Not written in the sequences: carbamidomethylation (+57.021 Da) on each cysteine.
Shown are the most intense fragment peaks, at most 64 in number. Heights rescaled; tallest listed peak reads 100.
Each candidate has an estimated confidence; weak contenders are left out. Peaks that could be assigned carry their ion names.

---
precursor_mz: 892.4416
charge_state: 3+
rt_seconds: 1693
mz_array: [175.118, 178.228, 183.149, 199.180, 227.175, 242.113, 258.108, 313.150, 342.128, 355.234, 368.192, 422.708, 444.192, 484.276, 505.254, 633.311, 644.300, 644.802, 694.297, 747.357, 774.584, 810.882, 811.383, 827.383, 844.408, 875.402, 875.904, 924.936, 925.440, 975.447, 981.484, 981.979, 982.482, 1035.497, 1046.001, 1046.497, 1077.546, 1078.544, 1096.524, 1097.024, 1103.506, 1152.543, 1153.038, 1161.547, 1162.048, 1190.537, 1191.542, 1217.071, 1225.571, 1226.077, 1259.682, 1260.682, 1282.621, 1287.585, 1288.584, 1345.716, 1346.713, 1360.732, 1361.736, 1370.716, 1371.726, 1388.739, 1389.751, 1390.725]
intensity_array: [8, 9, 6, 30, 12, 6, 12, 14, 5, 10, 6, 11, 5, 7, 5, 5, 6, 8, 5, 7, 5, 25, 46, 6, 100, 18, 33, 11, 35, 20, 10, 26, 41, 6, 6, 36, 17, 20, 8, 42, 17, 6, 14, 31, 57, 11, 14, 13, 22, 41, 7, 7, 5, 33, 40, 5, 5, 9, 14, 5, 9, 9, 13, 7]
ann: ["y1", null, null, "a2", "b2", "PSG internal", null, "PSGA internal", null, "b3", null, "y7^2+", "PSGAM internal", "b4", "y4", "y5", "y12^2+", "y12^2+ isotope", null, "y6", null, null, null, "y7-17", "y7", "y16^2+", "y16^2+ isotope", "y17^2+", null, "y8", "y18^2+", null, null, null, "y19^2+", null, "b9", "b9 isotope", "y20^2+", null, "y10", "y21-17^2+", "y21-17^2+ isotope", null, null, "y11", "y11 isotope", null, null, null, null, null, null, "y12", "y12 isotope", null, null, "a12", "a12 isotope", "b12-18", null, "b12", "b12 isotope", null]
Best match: LLQETELVEPLTPSGAMPNQAQMR and a sodium ion in place of a proton (+21.982 Da), position not fixed by the fragments
Conf.: fairly high
Protein: Receptor tyrosine-protein kinase erbB-2 (ERBB2, P04626)
Location: 690-713

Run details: Material from Homo sapiens was analysed. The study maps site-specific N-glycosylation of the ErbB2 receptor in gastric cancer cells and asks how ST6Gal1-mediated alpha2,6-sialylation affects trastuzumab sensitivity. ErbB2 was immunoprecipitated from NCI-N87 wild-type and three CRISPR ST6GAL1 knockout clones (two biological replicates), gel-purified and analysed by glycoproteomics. Sample conditions: material: ErbB2 immunoprecipitate, gel band. The sample was digested using trypsin. How were the spectra acquired? On Orbitrap Fusion, using HCD.